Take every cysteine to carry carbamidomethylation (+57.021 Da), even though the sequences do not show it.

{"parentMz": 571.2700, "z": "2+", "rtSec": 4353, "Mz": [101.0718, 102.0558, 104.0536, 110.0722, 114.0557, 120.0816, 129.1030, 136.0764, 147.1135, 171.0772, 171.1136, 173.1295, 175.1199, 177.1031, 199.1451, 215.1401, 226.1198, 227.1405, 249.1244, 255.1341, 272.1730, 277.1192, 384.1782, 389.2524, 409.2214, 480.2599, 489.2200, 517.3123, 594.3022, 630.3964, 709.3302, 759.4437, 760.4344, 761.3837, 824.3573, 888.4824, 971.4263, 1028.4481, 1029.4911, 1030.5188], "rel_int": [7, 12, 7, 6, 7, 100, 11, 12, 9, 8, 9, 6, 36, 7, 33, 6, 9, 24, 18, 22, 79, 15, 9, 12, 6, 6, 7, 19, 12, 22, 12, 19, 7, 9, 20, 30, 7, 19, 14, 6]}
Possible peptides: {"LGFDDNASFR": 0.99}
Modified residues: none
Calculated monoisotopic mass: 1140.5200 Da
Error: +4.8 ppm
Matched intensity: 33%
Bonds covered: 8 of 9
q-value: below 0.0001
From protein: Succinate--CoA ligase [ADP-forming] subunit beta, mitochondrial (LSC2, A0A1D8PTB5)
Taxon: Candida albicans
Neutral mass: 1140.525 Da
Matched peaks: 120.0816: immonium F; 175.1199: y1; 824.3573: y7; 1028.4481: y9; 709.3302: y6; 594.3022: y5; 171.1136: b2; 971.4263: y8; 409.2214: y3; 480.2599: y4

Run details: The sample analysed here came from Candida albicans. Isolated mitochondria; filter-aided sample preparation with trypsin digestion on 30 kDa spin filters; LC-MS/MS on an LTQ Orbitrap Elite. Conditions of this sample: material: isolated mitochondria; extract: FASP trypsin digest. Proteolysis: trypsin. Acquired on LTQ Orbitrap Elite with HCD.